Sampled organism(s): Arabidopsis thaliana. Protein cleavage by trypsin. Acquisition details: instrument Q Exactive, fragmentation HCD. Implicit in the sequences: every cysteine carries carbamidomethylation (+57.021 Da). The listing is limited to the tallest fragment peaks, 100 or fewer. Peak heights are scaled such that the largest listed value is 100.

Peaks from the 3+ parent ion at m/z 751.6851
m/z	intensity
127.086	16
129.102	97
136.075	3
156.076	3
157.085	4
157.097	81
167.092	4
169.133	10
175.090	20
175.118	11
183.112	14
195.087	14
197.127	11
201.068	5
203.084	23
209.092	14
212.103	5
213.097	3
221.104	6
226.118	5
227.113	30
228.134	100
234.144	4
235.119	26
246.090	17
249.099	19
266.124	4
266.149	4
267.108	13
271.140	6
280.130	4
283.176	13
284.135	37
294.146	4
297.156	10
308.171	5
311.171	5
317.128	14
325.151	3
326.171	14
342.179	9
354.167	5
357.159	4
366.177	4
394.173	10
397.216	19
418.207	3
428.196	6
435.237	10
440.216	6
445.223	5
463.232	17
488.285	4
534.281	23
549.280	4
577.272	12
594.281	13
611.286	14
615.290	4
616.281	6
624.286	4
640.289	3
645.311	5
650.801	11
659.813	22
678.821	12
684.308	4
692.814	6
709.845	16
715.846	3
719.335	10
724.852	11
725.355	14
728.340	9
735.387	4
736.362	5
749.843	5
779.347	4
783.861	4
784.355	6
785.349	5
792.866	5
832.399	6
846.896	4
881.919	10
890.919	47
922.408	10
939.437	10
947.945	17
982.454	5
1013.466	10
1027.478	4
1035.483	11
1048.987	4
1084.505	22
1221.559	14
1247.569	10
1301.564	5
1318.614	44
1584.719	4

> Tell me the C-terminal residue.
That is alanine (A).

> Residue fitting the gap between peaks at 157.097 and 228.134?
Peak-to-peak difference 71.037; matches alanine (A), residue mass 71.037.

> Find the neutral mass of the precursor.
2252.033 Da [(m/z − 1.00728) × 3].

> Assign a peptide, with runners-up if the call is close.
GVAMNPVEHPHGGGNHQHIGHA - secure, 99%

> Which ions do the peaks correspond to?
129.102 a2, 157.097 b2, 167.092 int HG-CO, 169.133 int PV-CO, 175.090 int AM-CO, 195.087 int HG, 197.127 int PV, 203.084 int AM, 212.103 int NP, 227.113 y2, 228.134 b3, 235.119 int HP, 246.090 int MN, 249.099 int EH-H2O, 266.124 y3-H2O, 267.108 int EH, 284.135 y3, 308.171 int HIG, 311.171 int NPV, 317.128 int AMN, 326.171 int PVE, 366.177 int VEH, 397.216 y4, 440.216 int NPVE, 463.232 int PVEH, 534.281 y5, 611.286 y12++, 645.311 y6-NH3, 659.813 y13++, 728.340 y14++, 783.861 y15-H2O++, 784.355 y15-NH3++, 792.866 y15++, 881.919 y17-H2O++, 890.919 y17++, 939.437 y18-NH3++, 947.945 y18++, 1013.466 y19++, 1027.478 y10, 1048.987 y20++, 1084.505 y11, 1221.559 y12, 1318.614 y13, 1584.719 y15

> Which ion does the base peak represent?
m/z 228.134, ion b3, the first 3 residues (GVA), charge 1+.

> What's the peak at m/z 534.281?
Peak m/z 534.281 -> y5: the last 5 residues (HIGHA), charge 1+.

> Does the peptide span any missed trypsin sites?
No, none.